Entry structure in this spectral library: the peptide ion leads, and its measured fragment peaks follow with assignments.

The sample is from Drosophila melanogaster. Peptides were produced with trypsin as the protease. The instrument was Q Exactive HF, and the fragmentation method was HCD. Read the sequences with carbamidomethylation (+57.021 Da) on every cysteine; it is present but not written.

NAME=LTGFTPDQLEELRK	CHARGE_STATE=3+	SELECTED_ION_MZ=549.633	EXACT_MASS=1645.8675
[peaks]
120.0811 (rel. int. 1.00) <immonium F>
129.1022 (rel. int. 0.19) <y1-H2O>
130.0867 (rel. int. 0.13) <y1-NH3>
136.0756 (rel. int. 0.08)
142.1224 (rel. int. 0.12)
147.1127 (rel. int. 0.26) <y1>
152.1070 (rel. int. 0.07)
169.1333 (rel. int. 0.09)
173.1280 (rel. int. 0.07)
175.1192 (rel. int. 0.19)
177.1027 (rel. int. 0.07)
187.1441 (rel. int. 0.17) <a2>
200.1387 (rel. int. 0.09) <y3-NH3²⁺>
201.1239 (rel. int. 0.08)
205.0968 (rel. int. 0.07)
215.1393 (rel. int. 0.07) <b2>
219.1493 (rel. int. 0.08)
221.0833 (rel. int. 0.07)
228.1710 (rel. int. 0.08)
233.1650 (rel. int. 0.36)
235.1083 (rel. int. 0.05)
239.0958 (rel. int. 0.07)
246.1812 (rel. int. 0.37)
259.1444 (rel. int. 0.11)
261.1595 (rel. int. 0.10)
263.1033 (rel. int. 0.04)
298.1390 (rel. int. 0.10)
304.1653 (rel. int. 0.92)
306.1447 (rel. int. 0.08) <int(TGF)>
316.1526 (rel. int. 0.08)
338.1810 (rel. int. 0.04)
375.2391 (rel. int. 0.46)
378.1299 (rel. int. 0.04)
379.1313 (rel. int. 0.17)
393.2475 (rel. int. 0.15)
403.2323 (rel. int. 0.20)
406.6901 (rel. int. 0.04)
450.2681 (rel. int. 0.16)
450.7486 (rel. int. 0.24)
453.7679 (rel. int. 0.19)
475.2387 (rel. int. 0.08)
533.2474 (rel. int. 0.11)
540.2917 (rel. int. 0.04)
564.3140 (rel. int. 0.20)
573.3372 (rel. int. 0.09)
582.3404 (rel. int. 0.08)
614.8293 (rel. int. 0.07) <y10²⁺>
630.8632 (rel. int. 0.07)
634.2963 (rel. int. 0.04)
674.3824 (rel. int. 0.17) <y5>
701.3375 (rel. int. 0.37)
735.3453 (rel. int. 0.12)
752.3973 (rel. int. 0.08)
762.4197 (rel. int. 0.09)
763.4304 (rel. int. 0.21)
787.4710 (rel. int. 0.10) <y6>
794.4970 (rel. int. 0.09)
806.3697 (rel. int. 0.04)
821.4559 (rel. int. 0.12)
829.4017 (rel. int. 0.13)
958.4436 (rel. int. 0.13)
1029.5046 (rel. int. 0.12)
1030.5397 (rel. int. 0.07)
1127.6058 (rel. int. 0.28) <y9>
Assignment confidence: strong, 90%

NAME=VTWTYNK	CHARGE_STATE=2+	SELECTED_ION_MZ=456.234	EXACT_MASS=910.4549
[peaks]
70.0657 (rel. int. 0.03)
72.0814 (rel. int. 1.00) <immonium V>
74.0607 (rel. int. 0.06) <immonium T>
84.0448 (rel. int. 0.05)
84.0814 (rel. int. 0.09) <immonium K-NH3>
86.0970 (rel. int. 0.15)
87.0555 (rel. int. 0.03) <immonium N>
88.0398 (rel. int. 0.03)
101.0713 (rel. int. 0.03)
110.0716 (rel. int. 0.03)
111.0918 (rel. int. 0.02)
120.0808 (rel. int. 0.13)
127.0867 (rel. int. 0.03)
128.1071 (rel. int. 0.25)
129.1022 (rel. int. 0.19) <y1-H2O>
130.0651 (rel. int. 0.07)
130.0861 (rel. int. 0.02) <y1-NH3>
132.0806 (rel. int. 0.02)
136.0755 (rel. int. 0.21) <immonium Y>
138.0916 (rel. int. 0.03)
141.1023 (rel. int. 0.07)
147.1131 (rel. int. 0.11) <y1>
154.3238 (rel. int. 0.02)
155.1170 (rel. int. 0.02)
159.0916 (rel. int. 0.22) <immonium W>
169.0975 (rel. int. 0.02)
173.1284 (rel. int. 0.41) <a2>
175.1185 (rel. int. 0.03)
186.1237 (rel. int. 0.26)
197.1281 (rel. int. 0.05)
201.1232 (rel. int. 0.18) <b2>
202.1079 (rel. int. 0.03)
207.1126 (rel. int. 0.08)
214.1194 (rel. int. 0.02)
215.1396 (rel. int. 0.02)
218.1494 (rel. int. 0.07)
219.1127 (rel. int. 0.13)
226.1182 (rel. int. 0.07)
237.1227 (rel. int. 0.02) <int(TY-CO)>
243.1451 (rel. int. 0.02) <y2-H2O>
260.1395 (rel. int. 0.07) <int(TW-CO)>
260.1967 (rel. int. 0.02)
261.1555 (rel. int. 0.18) <y2>
265.1173 (rel. int. 0.02) <int(TY)>
267.1144 (rel. int. 0.06)
270.1223 (rel. int. 0.03) <int(TW-H2O)>
279.0959 (rel. int. 0.03)
288.1337 (rel. int. 0.08) <int(TW)>
338.1810 (rel. int. 0.18)
342.1549 (rel. int. 0.02)
347.6614 (rel. int. 0.05) <y5-NH3²⁺>
366.1294 (rel. int. 0.02)
371.1693 (rel. int. 0.02) <int(TWT-H2O)>
389.1830 (rel. int. 0.03) <int(TWT)>
407.1913 (rel. int. 0.02) <y3-NH3>
418.2591 (rel. int. 0.03)
424.2192 (rel. int. 0.17) <y3>
433.1927 (rel. int. 0.02)
437.6974 (rel. int. 0.02)
525.2668 (rel. int. 0.19) <y4>
533.2906 (rel. int. 0.03)
696.3515 (rel. int. 0.03)
711.3437 (rel. int. 0.08) <y5>
812.3954 (rel. int. 0.02) <y6>
Assignment confidence: very strong, 99%